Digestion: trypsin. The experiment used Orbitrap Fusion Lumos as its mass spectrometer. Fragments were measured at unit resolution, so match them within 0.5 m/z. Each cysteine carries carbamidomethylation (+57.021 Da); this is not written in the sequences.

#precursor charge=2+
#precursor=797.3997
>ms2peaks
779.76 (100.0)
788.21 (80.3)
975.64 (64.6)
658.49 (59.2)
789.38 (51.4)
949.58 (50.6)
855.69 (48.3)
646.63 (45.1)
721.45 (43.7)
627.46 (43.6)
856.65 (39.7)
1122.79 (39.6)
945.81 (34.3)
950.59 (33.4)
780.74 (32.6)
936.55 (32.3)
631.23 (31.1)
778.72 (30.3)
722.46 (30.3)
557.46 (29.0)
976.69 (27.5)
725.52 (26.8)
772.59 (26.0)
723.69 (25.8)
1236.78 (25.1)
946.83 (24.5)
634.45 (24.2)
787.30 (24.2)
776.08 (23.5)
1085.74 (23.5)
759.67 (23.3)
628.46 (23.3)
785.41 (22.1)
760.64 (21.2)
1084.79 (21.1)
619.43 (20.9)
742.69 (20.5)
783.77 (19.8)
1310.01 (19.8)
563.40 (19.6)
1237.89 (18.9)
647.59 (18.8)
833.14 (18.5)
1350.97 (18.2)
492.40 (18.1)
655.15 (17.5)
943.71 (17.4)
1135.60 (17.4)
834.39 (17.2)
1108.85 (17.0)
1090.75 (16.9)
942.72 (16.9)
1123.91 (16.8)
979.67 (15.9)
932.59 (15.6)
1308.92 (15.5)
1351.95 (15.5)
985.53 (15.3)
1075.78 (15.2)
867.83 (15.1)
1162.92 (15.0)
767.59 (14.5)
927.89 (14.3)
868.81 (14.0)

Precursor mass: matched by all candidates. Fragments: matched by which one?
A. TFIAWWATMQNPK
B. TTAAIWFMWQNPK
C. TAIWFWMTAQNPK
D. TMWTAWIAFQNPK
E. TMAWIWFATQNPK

C
Looking at matched b and y ions, we get 6 for A, 4 for B, 12 for C, 3 for D and 6 for E.

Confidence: 0.99
Peak annotations:
| m/z | ion |
|---|---|
| 557.46 | y5+ |
| 619.43 | b5+ |
| 655.15 | y10++ |
| 658.49 | y6+ |
| 788.21 | precursor-H2O++ |
| 936.55 | b7+ |
| 975.64 | y8+ |
| 976.69 | y8+ 13C |
| 1090.75 | b9-H2O+ |
| 1122.79 | y9+ |
| 1123.91 | y9+ 13C |
| 1236.78 | b10+ |
| 1237.89 | b10+ 13C |